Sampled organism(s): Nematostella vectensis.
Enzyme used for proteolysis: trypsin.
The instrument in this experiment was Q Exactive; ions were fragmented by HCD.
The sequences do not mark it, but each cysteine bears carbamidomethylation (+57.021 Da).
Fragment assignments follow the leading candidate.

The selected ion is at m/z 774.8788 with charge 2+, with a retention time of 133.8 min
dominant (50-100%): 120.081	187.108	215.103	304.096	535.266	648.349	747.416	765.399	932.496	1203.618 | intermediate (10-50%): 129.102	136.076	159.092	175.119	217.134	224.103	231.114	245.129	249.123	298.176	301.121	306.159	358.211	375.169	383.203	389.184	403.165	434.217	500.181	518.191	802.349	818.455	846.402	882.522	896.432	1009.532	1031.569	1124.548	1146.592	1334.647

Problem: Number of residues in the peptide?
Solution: 14 residues long.

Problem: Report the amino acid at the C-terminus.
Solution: R = arginine.

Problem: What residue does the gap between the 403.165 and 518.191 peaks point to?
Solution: The gap equals 115.026 and corresponds to aspartate (D), which has a residue mass of 115.027.

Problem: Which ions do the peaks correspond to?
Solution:
ion	m/z
y8	932.496
a2	187.108
y5	648.349
y11	1203.618
b2	215.103
y6	747.416
y4	535.266
int. MGD	304.096
y7	818.455
y9	1031.569
y1	175.119
y10	1146.592
y12	1334.647
b5	518.191
y3	434.217
b5-H2O	500.181
b4	403.165
y2	306.159
a4	375.169
int. VM	231.114

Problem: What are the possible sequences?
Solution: {"DVMGDVNAVLTQMR": "very strong, 99%"}

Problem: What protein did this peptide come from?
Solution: Glucose-6-phosphate isomerase (NEMVEDRAFT_v1g189712, A7SGU1), residues 117 to 130.

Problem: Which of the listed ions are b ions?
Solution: b2, b4 and b5.

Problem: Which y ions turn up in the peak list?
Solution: y1, y2, y3, y4, y5, y6, y7, y8, y9, y10, y11 and y12.